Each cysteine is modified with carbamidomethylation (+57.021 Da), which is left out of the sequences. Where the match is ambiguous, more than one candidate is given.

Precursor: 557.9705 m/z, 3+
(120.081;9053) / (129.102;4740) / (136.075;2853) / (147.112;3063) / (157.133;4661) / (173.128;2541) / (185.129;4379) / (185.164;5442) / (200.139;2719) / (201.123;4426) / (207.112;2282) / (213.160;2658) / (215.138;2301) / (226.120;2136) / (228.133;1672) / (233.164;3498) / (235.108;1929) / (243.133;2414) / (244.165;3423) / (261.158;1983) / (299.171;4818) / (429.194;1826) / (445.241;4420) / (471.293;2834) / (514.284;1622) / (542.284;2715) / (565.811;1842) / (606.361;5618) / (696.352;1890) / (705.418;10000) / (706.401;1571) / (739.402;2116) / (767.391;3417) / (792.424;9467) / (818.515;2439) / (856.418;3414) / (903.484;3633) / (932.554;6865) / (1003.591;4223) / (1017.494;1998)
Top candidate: IEEGIPGAISFLSNPK, confident
Modified residues: none | Molecular formula: C76H122N18O24 | Theoretical neutral mass: 1670.8879 Da | Mass error: +1.0 ppm | Intensity explained: 37% | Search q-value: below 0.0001 | Protein's organism: Bacteroides intestinalis | Observed mass: 1670.890 Da | Order taken from the database: I1-E2, E3-G4, P6-G7, S10-L12, S13-N14
Fragment annotation:
792.424 y7
120.081 imm. F
129.102 y1-H2O
445.241 y4
244.165 y2
767.391 b8
147.112 y1
542.284 b5
243.133 b2
215.138 a2
226.120 internal-PGA
696.352 b7
565.811 y11^2
429.194 b4
514.284 a5
Likely also present: IANLVAFLQK (2+), giving b2 185.129, b3 299.171, y5 606.361, y7 818.515, y8 932.554, y9 1003.591

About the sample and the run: Protease used: trypsin. Acquired on Orbitrap Exploris 480 with HCD.